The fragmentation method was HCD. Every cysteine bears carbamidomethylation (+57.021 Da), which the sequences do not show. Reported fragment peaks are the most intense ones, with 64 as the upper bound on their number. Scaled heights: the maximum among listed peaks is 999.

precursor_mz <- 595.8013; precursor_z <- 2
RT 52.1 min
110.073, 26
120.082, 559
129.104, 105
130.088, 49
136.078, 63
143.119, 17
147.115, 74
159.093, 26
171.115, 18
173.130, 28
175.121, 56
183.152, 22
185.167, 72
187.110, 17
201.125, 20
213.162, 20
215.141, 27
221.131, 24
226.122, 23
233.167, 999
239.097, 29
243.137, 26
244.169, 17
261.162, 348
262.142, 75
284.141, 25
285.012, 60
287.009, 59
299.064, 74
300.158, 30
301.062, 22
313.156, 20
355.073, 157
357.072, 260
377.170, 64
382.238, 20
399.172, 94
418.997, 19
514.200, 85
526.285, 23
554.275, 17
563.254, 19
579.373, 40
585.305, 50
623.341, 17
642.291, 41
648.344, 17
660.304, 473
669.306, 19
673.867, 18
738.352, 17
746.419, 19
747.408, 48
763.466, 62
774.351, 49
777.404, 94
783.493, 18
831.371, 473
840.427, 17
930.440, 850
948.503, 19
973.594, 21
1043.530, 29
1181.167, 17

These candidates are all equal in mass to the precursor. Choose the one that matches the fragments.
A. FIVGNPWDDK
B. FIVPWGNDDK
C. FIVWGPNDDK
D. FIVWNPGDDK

It's A: FIVGNPWDDK. Ion matches (b and y): 10 for A, 7 for B, 7 for C and 7 for D.

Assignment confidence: secure
Fragment matches: {"147.115": "y1", "262.142": "y2", "377.170": "y3", "563.254": "y4", "660.304": "y5", "774.351": "y6", "831.371": "y7", "930.440": "y8", "1043.530": "y9", "261.162": "b2", "129.104": "y1-H2O", "130.088": "y1-NH3", "642.291": "y5-H2O", "233.167": "a2", "185.167": "int IV-CO", "213.162": "int IV", "284.141": "int PW", "399.172": "int PWD", "514.200": "int PWDD", "120.082": "imm(F)", "159.093": "imm(W)"}